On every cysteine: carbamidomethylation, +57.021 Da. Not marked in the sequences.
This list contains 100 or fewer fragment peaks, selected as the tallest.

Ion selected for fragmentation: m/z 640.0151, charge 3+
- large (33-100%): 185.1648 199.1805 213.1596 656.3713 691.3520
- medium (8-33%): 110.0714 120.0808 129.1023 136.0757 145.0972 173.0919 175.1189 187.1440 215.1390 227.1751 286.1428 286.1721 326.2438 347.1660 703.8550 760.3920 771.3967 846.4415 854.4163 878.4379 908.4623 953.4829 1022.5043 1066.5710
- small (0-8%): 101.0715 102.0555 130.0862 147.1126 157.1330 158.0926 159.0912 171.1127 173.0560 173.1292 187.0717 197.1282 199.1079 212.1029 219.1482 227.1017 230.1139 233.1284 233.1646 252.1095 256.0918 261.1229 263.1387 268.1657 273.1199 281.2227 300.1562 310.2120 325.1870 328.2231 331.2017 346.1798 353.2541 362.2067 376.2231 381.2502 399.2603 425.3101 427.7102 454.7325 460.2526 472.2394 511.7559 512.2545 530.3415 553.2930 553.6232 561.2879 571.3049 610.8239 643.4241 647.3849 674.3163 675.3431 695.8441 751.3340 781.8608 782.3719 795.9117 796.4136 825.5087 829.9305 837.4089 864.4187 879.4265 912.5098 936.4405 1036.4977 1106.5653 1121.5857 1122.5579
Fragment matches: 175.1189: y1 | 347.1660: y3 | 460.2526: y4 | 656.3713: y6 | 771.3967: y7 | 908.4623: y8 | 454.7325: y8²⁺ | 1022.5043: y9 | 511.7559: y9²⁺ | 1121.5857: y10 | 561.2879: y10²⁺ | 610.8239: y11²⁺ | 675.3431: y12²⁺ | 703.8550: y13²⁺ | 760.3920: y14²⁺ | 795.9117: y15²⁺ | 846.4415: y16²⁺ | 227.1751: b2 | 328.2231: b3 | 399.2603: b4 | 158.0926: y1-NH3 | 273.1199: y2-NH3 | 310.2120: b3-H2O | 381.2502: b4-H2O | 199.1805: a2 | 300.1562: int IGE | 102.0555: imm. E | 110.0714: imm. H | 512.2545: y9²⁺ M+1 | 796.4136: y15²⁺ M+1
Putative peptide: LITAIGEVVNHDPVIGDR - 99%
Elemental formula: C84H140N24O27 | Monoisotopic mass: 1917.0320 Da | Error: -4.4 ppm | Matched intensity: 41% | Backbone bonds with an ion: 14 of 17 | From protein: Alpha-1,4 glucan phosphorylase (pygma, B5DG55) | Residues: 623-640 | Species: Salmo salar

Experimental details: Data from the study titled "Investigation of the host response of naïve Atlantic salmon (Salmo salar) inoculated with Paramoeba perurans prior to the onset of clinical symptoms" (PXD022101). Derived from Salmo salar. Sample details: material: blood serum. Proteins were proteolysed with trypsin. Instrument: Q Exactive; fragmentation: HCD.